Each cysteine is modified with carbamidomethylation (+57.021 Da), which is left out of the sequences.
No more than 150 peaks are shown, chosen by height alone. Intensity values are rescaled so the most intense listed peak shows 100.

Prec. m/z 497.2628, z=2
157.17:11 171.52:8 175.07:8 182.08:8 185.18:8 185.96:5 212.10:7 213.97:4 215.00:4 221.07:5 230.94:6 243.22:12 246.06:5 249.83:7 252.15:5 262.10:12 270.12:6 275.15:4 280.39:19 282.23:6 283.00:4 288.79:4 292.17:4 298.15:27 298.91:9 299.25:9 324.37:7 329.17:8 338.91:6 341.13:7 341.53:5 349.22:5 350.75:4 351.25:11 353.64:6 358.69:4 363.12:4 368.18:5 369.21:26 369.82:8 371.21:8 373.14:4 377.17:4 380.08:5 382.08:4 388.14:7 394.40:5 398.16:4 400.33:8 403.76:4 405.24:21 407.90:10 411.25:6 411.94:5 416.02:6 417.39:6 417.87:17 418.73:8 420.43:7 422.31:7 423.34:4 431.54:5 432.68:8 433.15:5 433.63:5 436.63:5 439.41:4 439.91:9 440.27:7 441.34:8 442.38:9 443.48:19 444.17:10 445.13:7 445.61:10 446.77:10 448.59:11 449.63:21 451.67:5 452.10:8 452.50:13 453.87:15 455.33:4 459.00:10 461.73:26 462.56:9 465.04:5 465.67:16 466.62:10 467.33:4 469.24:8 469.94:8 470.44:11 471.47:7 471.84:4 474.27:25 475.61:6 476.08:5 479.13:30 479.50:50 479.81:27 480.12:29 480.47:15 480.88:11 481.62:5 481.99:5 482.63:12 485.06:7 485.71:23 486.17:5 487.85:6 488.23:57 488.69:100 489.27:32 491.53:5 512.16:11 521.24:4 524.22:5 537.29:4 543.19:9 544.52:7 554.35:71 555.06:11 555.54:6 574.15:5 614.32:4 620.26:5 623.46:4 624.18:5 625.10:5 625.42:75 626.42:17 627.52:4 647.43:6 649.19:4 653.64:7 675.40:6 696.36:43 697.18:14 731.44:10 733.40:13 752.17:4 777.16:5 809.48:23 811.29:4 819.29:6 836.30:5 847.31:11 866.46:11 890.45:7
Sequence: SPLAAGQGHR
Confidence: 99%
PTMs: none
Chemical formula: C41H68N16O13
Calculated monoisotopic mass: 992.5152 Da
Precursor error: -4.2 ppm
Explained intensity: 29%
Cleavages seen: 6 of 9
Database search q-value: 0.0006
Organism: Prymnesium parvum
Stretches of unproven order: G6-H9
Annotated peaks: 175.07 [y1], 554.35 [y5], 625.42 [y6], 696.36 [y7], 809.48 [y8], 405.24 [y8(2+)], 453.87 [y9(2+)], 185.18 [b2], 298.15 [b3], 440.27 [b5], 537.29 [y5-NH3], 422.31 [b5-H2O], 157.17 [y1-H2O or a2], 351.25 [b4-H2O or y3-H2O], 369.21 [y3 or b4], 488.69 [precursor-H2O(2+)], 626.42 [y6 isotope], 697.18 [y7 isotope]

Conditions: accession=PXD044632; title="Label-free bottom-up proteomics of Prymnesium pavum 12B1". organism=Prymnesium parvum. Recorded for this sample: strain: 12B1; material: lyophilized cell pellet; extract: tryptic peptides (urea/SDS lysate). Cleaved with trypsin. Tandem mass spectra were obtained on Orbitrap Fusion by means of CID fragmentation. Fragment m/z values are accurate only to about 0.5.